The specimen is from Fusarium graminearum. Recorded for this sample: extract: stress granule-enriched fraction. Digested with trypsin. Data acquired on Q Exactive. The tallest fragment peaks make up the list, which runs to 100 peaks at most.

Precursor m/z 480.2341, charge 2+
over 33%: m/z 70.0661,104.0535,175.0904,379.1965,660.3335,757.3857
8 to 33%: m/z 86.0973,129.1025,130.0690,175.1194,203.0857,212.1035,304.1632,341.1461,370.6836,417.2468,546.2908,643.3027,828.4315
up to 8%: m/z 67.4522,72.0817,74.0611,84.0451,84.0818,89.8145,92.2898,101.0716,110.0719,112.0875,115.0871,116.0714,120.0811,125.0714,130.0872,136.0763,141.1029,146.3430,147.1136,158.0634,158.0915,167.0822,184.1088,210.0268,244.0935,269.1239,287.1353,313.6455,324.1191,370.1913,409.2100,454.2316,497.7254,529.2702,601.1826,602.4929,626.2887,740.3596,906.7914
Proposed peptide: MAPNEIER (confidence 99%)
PTMs: none
Molecular formula: C39H66N12O14S
Calculated monoisotopic mass: 958.4542 Da
Bonds covered: 7 of 7
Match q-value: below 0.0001
Organism: Gibberella zeae
Neutral mass: 958.454 Da
Stretches of unproven order: none
Peaks accounted for: 70.0661 -> Imm-P; 379.1965 -> y6(2+); 757.3857 -> y6; 660.3335 -> y5; 175.0904 -> a2; 104.0535 -> Imm-M; 546.2908 -> y4; 175.1194 -> y1; 370.6836 -> y6-17(2+); 212.1035 -> internal PN; 417.2468 -> y3; 86.0973 -> Imm-L/I; 203.0857 -> b2; 341.1461 -> internal PNE; 304.1632 -> y2; 643.3027 -> y5-17; 828.4315 -> y7; 184.1088 -> internal PN-28; 454.2316 -> internal PNEI; 84.0451 -> Imm-E-18; 740.3596 -> y6-17; 244.0935 -> internal NE; 287.1353 -> y2-17; 112.0875 -> Imm-R-17; 370.1913 -> y6-18(2+); 158.0915 -> y1-17